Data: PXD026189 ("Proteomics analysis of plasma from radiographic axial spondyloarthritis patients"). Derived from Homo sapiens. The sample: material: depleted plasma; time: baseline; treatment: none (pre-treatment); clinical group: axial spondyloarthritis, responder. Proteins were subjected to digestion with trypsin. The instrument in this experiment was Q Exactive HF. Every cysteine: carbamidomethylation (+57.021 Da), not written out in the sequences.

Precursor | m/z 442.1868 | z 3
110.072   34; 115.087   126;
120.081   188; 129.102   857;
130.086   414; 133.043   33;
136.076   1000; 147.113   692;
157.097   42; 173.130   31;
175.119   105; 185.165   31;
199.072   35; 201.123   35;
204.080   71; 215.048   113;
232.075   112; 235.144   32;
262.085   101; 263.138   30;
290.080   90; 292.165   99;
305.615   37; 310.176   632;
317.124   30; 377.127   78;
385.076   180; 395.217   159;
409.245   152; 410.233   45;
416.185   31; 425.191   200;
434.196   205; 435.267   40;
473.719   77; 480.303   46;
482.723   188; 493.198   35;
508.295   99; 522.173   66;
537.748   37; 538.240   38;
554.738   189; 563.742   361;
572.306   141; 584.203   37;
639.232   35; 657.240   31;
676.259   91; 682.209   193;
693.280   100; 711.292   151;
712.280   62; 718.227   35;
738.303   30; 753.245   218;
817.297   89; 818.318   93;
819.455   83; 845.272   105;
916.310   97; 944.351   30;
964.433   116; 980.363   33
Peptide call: ACEPGVDYVYK with an aluminium ion in place of three protons (+23.958 Da) (unlocalised)
Probability correct: 90%
Other candidates: none close
Marked peaks: {"147.11": "y1", "310.18": "y2", "409.25": "y3", "572.31": "y4", "711.29": "y5", "434.20": "y7++", "964.43": "y8", "482.72": "y8++", "232.08": "b2", "753.25": "b7", "916.31": "b8", "129.10": "y1-H2O", "130.09": "y1-NH3", "292.17": "y2-H2O", "693.28": "y5-H2O", "425.19": "y7-H2O++", "473.72": "y8-H2O++", "538.24": "y9-H2O++", "204.08": "a2", "157.10": "int. GV", "235.14": "int. YV-CO", "262.09": "int. CE-CO", "263.14": "int. YV", "290.08": "int. CE", "133.04": "Imm-C(cam)", "136.08": "Imm-Y"}